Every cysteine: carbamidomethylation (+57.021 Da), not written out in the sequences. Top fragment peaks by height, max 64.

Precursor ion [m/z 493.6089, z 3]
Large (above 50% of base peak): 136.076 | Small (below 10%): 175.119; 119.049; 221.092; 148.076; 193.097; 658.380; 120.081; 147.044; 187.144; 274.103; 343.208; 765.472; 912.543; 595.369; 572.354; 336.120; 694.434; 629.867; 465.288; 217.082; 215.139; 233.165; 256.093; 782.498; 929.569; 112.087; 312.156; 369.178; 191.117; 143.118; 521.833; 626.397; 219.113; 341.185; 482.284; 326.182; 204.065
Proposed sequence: YGDTLFAVLRPAR (near certain)
Error: +0.5 ppm
Intensity explained: 87%
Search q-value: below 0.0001
Measured neutral mass: 1477.805 Da
Residues whose order the peaks leave open: A7-R10, P11-A12
Annotation: y1 (175.119), y3 (343.208), y7 (782.498), y8 (929.569), y8^2 (465.288), y9^2 (521.833), y10^2 (572.354), y11^2 (629.867), y12^2 (658.380), b2 (221.092), b3 (336.120), y3-NH3 (326.182), y4-NH3 (482.284), y5-NH3 (595.369), y6-NH3 (694.434), y7-NH3 (765.472), y8-NH3 (912.543), a2 (193.097), internal TL-CO (187.144), internal FA-CO (191.117), internal TL (215.139), internal DT (217.082), internal FA (219.113), internal GDT-H2O (256.093), internal GDT (274.103), imm. R-NH3 (112.087), imm. F (120.081), imm. Y (136.076)

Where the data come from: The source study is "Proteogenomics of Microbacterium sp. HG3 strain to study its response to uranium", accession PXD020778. The biological material was derived from Microbacterium sp. Proteins were proteolysed with trypsin. What were the spectra measured on? Q Exactive HF.